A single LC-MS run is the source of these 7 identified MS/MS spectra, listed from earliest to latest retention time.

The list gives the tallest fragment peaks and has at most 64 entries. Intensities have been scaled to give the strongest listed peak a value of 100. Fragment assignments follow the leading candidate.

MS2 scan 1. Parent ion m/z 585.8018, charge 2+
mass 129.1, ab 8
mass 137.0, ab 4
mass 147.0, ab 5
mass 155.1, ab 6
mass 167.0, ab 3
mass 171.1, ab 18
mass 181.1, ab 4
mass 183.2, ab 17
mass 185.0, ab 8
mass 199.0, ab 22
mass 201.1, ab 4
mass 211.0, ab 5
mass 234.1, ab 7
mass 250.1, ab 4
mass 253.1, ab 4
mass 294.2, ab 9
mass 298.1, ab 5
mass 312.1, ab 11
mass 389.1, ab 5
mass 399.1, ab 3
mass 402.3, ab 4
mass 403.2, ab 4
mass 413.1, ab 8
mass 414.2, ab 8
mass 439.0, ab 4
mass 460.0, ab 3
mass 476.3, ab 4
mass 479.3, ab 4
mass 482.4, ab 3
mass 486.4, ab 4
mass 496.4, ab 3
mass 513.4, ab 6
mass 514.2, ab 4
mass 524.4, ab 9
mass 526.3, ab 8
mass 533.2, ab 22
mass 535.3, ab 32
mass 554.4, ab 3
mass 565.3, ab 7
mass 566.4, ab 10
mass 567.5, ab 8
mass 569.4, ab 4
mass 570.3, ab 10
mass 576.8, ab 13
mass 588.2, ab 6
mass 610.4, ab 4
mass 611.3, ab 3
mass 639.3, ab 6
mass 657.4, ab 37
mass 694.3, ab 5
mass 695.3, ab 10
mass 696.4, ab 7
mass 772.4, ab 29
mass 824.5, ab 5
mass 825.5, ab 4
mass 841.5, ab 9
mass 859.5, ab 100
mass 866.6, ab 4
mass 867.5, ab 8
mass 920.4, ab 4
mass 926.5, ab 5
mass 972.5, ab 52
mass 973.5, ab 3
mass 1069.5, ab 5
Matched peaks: [(185.0, "y(1) +R[Label:13C(6)15N(4)]"), (414.2, "y(3) +TQ"), (513.4, "y(4) +V"), (570.3, "y(5) +G"), (657.4, "y(6) +S"), (772.4, "y(7) +D"), (859.5, "y(8) +S"), (972.5, "y(9) +L"), (1069.5, "y(10) +P"), (535.3, "y(10)²⁺"), (199.0, "b(2) +TP"), (312.1, "b(3) +L"), (399.1, "b(4) +S"), (639.3, "y(6)-H2O"), (526.3, "y(10)-H2O²⁺"), (181.1, "b(2)-H2O"), (294.2, "b(3)-H2O"), (171.1, "a(2)"), (576.8, "p-H2O²⁺"), (973.5, "y(9) isotope")]
Proposed peptide: TPLSDSGVTQR[Label:13C(6)15N(4)]
Probability: 0.99
Precursor error: -2.2 ppm

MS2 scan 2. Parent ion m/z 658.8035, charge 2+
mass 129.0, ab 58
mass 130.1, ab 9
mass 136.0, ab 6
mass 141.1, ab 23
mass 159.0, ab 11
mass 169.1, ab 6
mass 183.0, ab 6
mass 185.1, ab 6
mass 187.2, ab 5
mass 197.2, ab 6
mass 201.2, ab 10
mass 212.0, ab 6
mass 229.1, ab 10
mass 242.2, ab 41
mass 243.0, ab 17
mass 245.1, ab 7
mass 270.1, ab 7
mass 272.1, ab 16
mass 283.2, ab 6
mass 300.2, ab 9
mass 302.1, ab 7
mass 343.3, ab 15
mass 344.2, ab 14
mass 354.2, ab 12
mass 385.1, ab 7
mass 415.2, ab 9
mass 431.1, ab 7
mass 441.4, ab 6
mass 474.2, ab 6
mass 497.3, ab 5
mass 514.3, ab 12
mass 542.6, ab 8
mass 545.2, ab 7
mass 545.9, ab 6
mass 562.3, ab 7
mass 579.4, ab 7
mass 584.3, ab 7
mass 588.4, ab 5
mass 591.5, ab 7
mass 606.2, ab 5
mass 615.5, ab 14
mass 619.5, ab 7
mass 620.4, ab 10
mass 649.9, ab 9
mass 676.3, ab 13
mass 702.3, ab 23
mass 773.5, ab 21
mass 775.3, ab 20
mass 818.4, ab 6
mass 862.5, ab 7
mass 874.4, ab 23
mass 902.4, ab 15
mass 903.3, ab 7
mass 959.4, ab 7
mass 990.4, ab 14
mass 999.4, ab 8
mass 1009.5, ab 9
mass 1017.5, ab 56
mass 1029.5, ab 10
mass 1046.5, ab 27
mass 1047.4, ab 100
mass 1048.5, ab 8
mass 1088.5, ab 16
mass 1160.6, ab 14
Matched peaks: [(283.2, "y(2) +QK[Label:13C(6)15N(2)]"), (354.2, "y(3) +A"), (514.3, "y(4) +C[Carbamidomethyl]"), (773.5, "y(7) +AST"), (902.4, "y(8) +E"), (1017.5, "y(9) +D"), (300.2, "b(2) +LW"), (415.2, "b(3) +D"), (497.3, "y(4)-NH3"), (999.4, "y(9)-H2O"), (272.1, "a(2)"), (615.5, "y(5) or b(5)"), (702.3, "y(6) or b(6)"), (649.9, "p-H2O²⁺"), (159.0, "imm. W"), (903.3, "y(8) isotope")]
Proposed peptide: LWDEASTC[Carbamidomethyl]AQK[Label:13C(6)15N(2)]
Probability: 0.99
Precursor error: -2.5 ppm

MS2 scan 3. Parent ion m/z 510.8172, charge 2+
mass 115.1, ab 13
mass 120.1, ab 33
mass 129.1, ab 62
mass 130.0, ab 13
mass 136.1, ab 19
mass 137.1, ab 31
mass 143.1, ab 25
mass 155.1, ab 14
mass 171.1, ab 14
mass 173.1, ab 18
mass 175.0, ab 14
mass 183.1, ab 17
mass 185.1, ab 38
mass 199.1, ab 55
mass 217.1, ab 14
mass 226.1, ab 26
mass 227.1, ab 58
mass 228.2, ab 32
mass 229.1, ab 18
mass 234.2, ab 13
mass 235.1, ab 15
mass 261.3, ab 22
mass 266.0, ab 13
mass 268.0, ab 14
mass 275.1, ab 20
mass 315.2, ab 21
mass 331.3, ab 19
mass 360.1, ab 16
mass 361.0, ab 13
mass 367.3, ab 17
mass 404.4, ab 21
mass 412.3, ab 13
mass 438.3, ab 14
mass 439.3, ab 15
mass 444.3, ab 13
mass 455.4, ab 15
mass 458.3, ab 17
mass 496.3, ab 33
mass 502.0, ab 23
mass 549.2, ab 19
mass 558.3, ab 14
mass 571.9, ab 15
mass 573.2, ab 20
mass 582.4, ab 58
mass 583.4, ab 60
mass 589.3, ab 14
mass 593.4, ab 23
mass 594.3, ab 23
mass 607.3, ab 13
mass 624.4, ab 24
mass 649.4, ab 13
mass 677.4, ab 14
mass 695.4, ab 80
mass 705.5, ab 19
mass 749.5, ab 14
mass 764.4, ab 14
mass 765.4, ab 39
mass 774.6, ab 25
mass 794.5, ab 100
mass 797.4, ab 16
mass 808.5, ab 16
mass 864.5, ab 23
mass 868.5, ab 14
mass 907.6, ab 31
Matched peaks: [(155.1, "y(1) +K[Label:13C(6)15N(2)]"), (439.3, "y(5)"), (496.3, "y(6) +G"), (624.4, "y(7) +Q"), (695.4, "y(8) +A"), (794.5, "y(9) +V"), (907.6, "y(10) +L"), (227.1, "b(2) +IL"), (582.4, "b(6)"), (137.1, "y(1)-H2O"), (199.1, "a(2)"), (502.0, "p-H2O²⁺")]
Proposed peptide: ILVAQGGLGGK[Label:13C(6)15N(2)]
Probability: 0.99
Precursor error: -2.0 ppm

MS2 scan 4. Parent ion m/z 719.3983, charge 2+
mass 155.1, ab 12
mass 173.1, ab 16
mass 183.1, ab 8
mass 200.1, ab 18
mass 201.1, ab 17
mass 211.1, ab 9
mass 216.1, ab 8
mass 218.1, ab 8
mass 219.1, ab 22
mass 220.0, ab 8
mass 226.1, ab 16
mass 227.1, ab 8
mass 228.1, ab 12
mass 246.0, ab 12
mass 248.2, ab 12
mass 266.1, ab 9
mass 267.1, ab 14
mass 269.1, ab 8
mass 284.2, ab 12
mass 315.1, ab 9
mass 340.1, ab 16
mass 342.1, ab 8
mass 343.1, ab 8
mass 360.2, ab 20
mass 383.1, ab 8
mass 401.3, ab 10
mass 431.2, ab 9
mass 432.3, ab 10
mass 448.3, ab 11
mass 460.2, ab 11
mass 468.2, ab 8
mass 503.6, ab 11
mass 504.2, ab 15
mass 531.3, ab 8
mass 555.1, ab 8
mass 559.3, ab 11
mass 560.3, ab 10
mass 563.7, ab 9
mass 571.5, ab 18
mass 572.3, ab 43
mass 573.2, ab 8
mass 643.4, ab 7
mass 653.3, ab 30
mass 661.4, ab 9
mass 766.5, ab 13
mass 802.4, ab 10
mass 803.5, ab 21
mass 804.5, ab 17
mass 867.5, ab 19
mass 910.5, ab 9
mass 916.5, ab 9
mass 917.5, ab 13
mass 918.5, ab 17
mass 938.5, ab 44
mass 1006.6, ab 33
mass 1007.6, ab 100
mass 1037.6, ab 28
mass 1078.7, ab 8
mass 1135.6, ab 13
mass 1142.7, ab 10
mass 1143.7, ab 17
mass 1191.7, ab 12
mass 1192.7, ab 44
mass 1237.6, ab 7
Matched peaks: [(468.2, "y(4)"), (653.3, "y(6) +GQ"), (766.5, "y(7) +L"), (867.5, "y(8) +T"), (938.5, "y(9) +A"), (1037.6, "y(10) +V"), (1237.6, "y(12) +TV"), (401.3, "b(4)"), (183.1, "b(2)-H2O"), (284.2, "b(3)-H2O"), (383.1, "b(4)-H2O"), (173.1, "a(2)")]
Proposed peptide: VTTVVATLGQGPER[Label:13C(6)15N(4)]
Probability: 0.99
Precursor error: -2.9 ppm

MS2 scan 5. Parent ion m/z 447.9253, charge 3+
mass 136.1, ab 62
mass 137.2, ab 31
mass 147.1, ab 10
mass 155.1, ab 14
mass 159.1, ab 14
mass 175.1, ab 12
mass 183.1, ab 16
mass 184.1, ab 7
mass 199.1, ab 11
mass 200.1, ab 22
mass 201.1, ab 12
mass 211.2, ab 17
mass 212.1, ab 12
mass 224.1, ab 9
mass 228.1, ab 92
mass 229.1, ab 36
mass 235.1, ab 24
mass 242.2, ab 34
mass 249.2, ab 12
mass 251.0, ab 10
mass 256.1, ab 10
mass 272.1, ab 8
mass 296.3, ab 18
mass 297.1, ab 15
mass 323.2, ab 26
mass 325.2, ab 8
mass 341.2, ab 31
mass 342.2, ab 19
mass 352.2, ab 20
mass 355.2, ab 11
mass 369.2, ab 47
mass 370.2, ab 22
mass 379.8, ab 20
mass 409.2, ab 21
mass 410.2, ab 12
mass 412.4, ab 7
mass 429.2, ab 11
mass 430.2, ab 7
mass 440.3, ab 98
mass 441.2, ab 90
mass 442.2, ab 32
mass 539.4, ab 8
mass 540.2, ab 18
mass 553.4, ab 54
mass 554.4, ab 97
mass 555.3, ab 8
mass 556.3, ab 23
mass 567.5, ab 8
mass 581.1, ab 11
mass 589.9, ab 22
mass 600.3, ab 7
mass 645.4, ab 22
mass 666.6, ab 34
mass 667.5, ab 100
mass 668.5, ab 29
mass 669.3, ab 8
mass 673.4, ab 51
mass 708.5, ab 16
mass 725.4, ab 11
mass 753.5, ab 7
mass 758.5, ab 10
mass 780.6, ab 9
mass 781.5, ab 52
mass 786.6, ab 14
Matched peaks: [(155.1, "y(1) +K[Label:13C(6)15N(2)]"), (242.2, "y(2) +S"), (355.2, "y(3) +I"), (556.3, "y(5) +NS"), (540.2, "y(9)²⁺"), (589.9, "y(10)²⁺ +V"), (429.2, "b(3) +YVR[Label:13C(6)15N(4)]"), (673.4, "b(5) +PF"), (786.6, "b(6) +L"), (412.4, "b(3)-NH3"), (235.1, "a(2)"), (136.1, "imm. Y")]
Proposed peptide: YVR[Label:13C(6)15N(4)]PFLNSISK[Label:13C(6)15N(2)]
Probability: 0.99
Precursor error: -2.3 ppm

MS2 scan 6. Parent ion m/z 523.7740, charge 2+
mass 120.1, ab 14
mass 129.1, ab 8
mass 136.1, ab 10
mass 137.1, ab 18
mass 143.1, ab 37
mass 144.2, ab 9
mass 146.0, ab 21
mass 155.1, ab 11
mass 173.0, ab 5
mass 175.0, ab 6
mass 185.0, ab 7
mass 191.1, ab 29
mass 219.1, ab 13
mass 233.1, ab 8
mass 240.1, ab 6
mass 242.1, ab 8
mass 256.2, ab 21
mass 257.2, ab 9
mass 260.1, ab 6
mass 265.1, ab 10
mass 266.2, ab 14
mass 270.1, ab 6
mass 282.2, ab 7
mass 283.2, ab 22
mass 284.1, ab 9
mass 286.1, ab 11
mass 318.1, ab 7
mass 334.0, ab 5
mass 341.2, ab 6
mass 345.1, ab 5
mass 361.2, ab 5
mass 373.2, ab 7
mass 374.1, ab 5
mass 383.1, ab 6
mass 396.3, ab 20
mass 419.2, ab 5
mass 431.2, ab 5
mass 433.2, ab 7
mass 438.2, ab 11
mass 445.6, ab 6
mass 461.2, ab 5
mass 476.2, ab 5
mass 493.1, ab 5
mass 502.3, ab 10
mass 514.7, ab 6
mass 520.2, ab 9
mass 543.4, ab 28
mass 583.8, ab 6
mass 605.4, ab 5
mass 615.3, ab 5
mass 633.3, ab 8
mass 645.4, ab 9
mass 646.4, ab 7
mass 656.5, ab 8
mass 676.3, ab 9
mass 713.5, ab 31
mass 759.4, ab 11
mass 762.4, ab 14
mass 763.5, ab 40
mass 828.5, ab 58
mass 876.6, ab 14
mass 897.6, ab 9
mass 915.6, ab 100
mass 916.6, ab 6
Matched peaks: [(155.1, "y(1) +K[Label:13C(6)15N(2)]"), (283.2, "y(2) +Q"), (396.3, "y(3) +L"), (543.4, "y(4) +F"), (656.5, "y(5) +L"), (713.5, "y(6) +G"), (828.5, "y(7) +D"), (915.6, "y(8) +S"), (219.1, "b(2) +MS"), (334.0, "b(3) +D"), (137.1, "y(1)-H2O"), (265.1, "y(2)-H2O"), (266.2, "y(2)-NH3"), (373.2, "b(4)-H2O"), (633.3, "b(6)-H2O"), (191.1, "a(2)"), (476.2, "a(5)"), (120.1, "imm. F"), (916.6, "y(8) isotope")]
Proposed peptide: MSDGLFLQK[Label:13C(6)15N(2)]
Probability: 0.99
Precursor error: -2.2 ppm

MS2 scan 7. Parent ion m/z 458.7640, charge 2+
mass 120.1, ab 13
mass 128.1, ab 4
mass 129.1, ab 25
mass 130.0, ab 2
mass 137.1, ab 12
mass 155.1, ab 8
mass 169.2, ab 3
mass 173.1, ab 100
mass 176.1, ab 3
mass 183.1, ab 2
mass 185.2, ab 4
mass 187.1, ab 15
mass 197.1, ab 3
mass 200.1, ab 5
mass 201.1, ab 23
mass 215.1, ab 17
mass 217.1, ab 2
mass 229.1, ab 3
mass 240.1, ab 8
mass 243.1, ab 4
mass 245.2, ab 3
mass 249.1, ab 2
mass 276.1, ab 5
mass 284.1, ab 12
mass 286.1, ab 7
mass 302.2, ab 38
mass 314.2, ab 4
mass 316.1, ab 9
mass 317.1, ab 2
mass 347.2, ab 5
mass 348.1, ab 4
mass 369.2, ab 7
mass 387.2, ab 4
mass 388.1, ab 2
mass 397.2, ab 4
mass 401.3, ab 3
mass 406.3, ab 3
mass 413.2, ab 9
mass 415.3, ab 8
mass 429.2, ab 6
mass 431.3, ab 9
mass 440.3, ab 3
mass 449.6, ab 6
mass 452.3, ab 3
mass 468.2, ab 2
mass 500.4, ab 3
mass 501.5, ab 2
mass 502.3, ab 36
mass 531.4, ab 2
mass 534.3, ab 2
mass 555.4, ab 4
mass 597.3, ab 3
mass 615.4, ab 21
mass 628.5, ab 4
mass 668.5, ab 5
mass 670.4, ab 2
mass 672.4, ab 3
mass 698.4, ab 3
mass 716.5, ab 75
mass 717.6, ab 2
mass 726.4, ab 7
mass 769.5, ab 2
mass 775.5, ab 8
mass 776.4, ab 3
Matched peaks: [(155.1, "y(1) +K[Label:13C(6)15N(2)]"), (431.3, "y(3) +EF"), (502.3, "y(4) +A"), (716.5, "y(6) +TI"), (201.1, "b(2) +SL"), (415.3, "b(4) +TI"), (137.1, "y(1)-H2O"), (413.2, "y(3)-H2O"), (698.4, "y(6)-H2O"), (183.1, "b(2)-H2O"), (397.2, "b(4)-H2O"), (173.1, "a(2)"), (284.1, "b(3)-H2O or y(2)-H2O"), (302.2, "y(2) or b(3)"), (615.4, "y(5) or b(6)"), (120.1, "imm. F"), (717.6, "y(6) isotope")]
Proposed peptide: SLTIAEFK[Label:13C(6)15N(2)]
Probability: 0.99
Precursor error: -2.4 ppm

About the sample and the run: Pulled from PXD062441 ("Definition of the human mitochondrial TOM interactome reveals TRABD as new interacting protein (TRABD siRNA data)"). The sample was obtained from Homo sapiens. The protein sample was treated with trypsin for digestion. Fragment spectra were generated by HCD and measured on Orbitrap Ascend. Low-resolution MS/MS; allow 0.5 m/z on fragment masses.